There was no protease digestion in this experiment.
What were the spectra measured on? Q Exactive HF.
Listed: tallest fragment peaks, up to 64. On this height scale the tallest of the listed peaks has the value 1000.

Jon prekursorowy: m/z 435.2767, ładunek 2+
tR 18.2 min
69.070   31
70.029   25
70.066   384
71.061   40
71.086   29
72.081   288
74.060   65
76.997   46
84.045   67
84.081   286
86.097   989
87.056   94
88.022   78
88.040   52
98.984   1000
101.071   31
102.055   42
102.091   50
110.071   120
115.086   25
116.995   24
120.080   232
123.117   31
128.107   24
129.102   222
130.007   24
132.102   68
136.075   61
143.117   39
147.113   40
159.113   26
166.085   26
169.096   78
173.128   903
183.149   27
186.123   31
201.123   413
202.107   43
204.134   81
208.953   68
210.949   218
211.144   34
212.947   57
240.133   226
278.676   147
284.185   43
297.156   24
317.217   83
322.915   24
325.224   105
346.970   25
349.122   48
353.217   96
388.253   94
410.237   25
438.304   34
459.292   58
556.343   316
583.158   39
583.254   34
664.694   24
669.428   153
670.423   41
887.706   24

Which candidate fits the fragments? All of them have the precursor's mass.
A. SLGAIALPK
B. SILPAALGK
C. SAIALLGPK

The answer is B. b and y ions that find a matching peak: 3 for A, 9 for B and 1 for C.

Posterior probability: 99%
Assigned peaks: 70.066 = imm. P | 84.081 = imm. K-NH3 | 86.097 = imm. L/I | 129.102 = y1-H2O | 147.113 = y1 | 169.096 = internal PA | 173.128 = a2 | 183.149 = internal LP-CO | 186.123 = y2-H2O | 201.123 = b2 | 204.134 = y2 | 211.144 = internal LP | 240.133 = internal PAA | 278.676 = y6^2 | 317.217 = y3 | 353.217 = internal LPAA | 388.253 = y4 | 410.237 = internal PAALG | 459.292 = y5 | 556.343 = y6 | 669.428 = y7